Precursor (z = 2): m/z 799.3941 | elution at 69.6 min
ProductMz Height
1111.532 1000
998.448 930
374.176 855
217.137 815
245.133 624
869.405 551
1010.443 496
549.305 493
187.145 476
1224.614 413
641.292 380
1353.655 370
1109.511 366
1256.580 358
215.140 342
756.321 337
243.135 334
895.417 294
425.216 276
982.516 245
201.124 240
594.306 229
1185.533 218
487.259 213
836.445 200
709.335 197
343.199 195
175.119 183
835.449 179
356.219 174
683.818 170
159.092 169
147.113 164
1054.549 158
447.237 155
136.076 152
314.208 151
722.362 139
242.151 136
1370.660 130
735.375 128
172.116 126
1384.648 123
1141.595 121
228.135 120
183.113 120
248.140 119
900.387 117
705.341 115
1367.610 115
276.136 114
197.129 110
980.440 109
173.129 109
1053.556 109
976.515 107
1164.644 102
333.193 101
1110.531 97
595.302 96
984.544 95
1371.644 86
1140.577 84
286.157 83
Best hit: LNDN(+0.98)SAFLQFNWK
Certainty: more likely than not, 75%
Other contenders: LNDNSAFLQFNWK at M+1 [less likely, 10%]
Either deamidation, or the instrument picked a heavier isotope.
Measured neutral mass: 1596.774 Da
Peak identities for the leading candidate: y1+ (147.11), y2+ (333.19), y3+ (447.24), y4+ (594.31), y5+ (722.36), y6+ (835.45), y7+ (982.52), y8+ (1053.56), y9+ (1140.58), b2+ (228.14), y5-NH3+ (705.34), W immonium (159.09)

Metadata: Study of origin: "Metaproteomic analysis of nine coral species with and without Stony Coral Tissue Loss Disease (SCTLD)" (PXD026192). Conditions of this sample: organism: Diploria labyrinthiformis; material: coral nubbin (tissue with skeleton). The enzyme used for digestion was trypsin. The instrument was Orbitrap Fusion Lumos.